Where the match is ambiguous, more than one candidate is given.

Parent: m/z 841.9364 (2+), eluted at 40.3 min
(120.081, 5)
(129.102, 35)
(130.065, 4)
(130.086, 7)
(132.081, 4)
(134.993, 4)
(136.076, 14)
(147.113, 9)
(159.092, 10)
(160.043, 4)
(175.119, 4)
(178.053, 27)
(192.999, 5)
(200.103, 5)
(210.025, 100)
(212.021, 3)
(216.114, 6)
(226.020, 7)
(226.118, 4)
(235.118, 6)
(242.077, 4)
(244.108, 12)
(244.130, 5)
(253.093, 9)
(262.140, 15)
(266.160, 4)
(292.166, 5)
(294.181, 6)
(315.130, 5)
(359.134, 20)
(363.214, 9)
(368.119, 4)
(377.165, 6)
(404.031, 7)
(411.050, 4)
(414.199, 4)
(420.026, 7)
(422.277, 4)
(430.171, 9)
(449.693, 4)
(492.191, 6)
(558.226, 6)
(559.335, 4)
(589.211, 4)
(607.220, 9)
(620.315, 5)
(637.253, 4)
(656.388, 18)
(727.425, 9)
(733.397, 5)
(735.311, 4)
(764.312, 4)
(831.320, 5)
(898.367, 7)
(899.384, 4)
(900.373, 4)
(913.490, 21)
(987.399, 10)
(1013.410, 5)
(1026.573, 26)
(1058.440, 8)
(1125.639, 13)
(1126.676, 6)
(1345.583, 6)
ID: GWDAQVLGEAPHKFK [99%]
PTMs: none; Chemical formula: C78H115N21O21; Theoretical neutral mass: 1681.8576 Da; Error: +0.4 ppm; Matched intensity: 40%; Bonds covered: 12 of 14; Neutral mass: 1681.858 Da; Order not fixed by the main ion series: G1-W2, G8-E9
Labelled peaks:
120.081: Imm-F
129.102: y1-H2O
130.086: y1-NH3
147.113: y1
159.092: Imm-W
216.114: a2
244.108: b2
294.181: y2
315.130: int DAQ
359.134: b3
363.214: int PHK
414.199: int DAQV
422.277: y3
430.171: b4
558.226: b5
559.335: y4
656.388: y5
727.425: y6
913.490: y8
1026.573: y9
1125.639: y10

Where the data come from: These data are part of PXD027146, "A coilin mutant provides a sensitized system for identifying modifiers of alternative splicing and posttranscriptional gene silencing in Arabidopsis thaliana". Material from Arabidopsis thaliana was analysed. Experimental condition: strain: Col-0; material: seedlings; time: 2 weeks old. Enzyme: trypsin. Setup: Q Exactive, HCD.